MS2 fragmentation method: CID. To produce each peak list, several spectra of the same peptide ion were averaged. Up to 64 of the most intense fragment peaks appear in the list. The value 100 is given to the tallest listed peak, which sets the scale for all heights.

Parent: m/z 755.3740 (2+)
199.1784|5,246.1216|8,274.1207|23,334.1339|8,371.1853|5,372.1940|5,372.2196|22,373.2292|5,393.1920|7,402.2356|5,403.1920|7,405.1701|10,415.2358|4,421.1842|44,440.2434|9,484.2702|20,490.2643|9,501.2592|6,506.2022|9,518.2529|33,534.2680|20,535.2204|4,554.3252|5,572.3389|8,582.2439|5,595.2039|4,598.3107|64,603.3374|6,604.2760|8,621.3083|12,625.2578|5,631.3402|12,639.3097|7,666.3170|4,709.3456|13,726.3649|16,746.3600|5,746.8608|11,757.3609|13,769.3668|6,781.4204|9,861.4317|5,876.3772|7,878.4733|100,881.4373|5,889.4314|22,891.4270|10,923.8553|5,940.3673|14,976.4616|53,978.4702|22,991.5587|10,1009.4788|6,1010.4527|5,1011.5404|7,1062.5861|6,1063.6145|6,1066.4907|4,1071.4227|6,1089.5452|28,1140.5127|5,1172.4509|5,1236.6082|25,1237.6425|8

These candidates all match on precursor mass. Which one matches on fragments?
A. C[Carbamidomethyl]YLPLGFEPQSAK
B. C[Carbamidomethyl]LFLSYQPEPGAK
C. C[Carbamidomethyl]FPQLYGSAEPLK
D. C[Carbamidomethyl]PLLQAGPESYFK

Candidate B. b and y ion matches: 0 for A, 13 for B, 1 for C and 2 for D.

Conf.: almost certain
What each peak is: 598.3107 -> y6; 976.4616 -> y9; 421.1842 -> b3; 1089.5452 -> y10; 1236.6082 -> y11; 274.1207 -> b2; 889.4314 -> y8; 372.2196 -> y4; 534.2680 -> b4; 726.3649 -> y7; 709.3456 -> y7-NH3; 621.3083 -> b5; 746.8608 -> p-NH3++; 246.1216 -> a2; 393.1920 -> a3; 1009.4788 -> b8; 501.2592 -> y5; 746.3600 -> p-H2O++; 373.2292 -> y4 isotope